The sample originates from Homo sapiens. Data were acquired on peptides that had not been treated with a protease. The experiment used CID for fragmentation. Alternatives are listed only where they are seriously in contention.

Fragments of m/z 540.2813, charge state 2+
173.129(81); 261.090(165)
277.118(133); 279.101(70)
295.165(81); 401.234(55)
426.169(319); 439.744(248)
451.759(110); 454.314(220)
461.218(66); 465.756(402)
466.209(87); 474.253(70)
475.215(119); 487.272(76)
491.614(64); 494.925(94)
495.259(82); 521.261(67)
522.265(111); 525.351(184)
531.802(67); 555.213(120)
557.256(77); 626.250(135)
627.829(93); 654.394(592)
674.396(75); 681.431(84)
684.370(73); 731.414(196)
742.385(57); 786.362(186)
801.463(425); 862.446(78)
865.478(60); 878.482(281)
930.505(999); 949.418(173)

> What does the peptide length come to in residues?
9 residues in total.

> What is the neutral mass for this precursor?
Computed: 1078.548 Da. Method: (m/z − 1.00728) × 2.

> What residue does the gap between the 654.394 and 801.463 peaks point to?
A gap of 147.069 fits phenylalanine (F), residue mass 147.068.

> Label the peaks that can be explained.
279.101 y2 +EM, 426.169 y3 +F, 555.213 y4 +E, 626.250 y5 +A, 454.314 b4, 525.351 b5 +A, 654.394 b6 +E, 801.463 b7 +F, 401.234 b7++, 930.505 b8 +E, 465.756 b8++, 261.090 y2-H2O, 277.118 int EF

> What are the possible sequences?
ARILAEFEM, probability 0.99

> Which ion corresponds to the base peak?
What appears at m/z 930.505 is b8, namely the first 8 residues (ARILAEFE), charge 1+.

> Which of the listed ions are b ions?
b4, b5, b6, b7 and b8.

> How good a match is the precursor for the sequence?
With a calculated m/z of 540.2813, the error comes to -0.1 ppm.

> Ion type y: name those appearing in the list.
y2, y3, y4 and y5.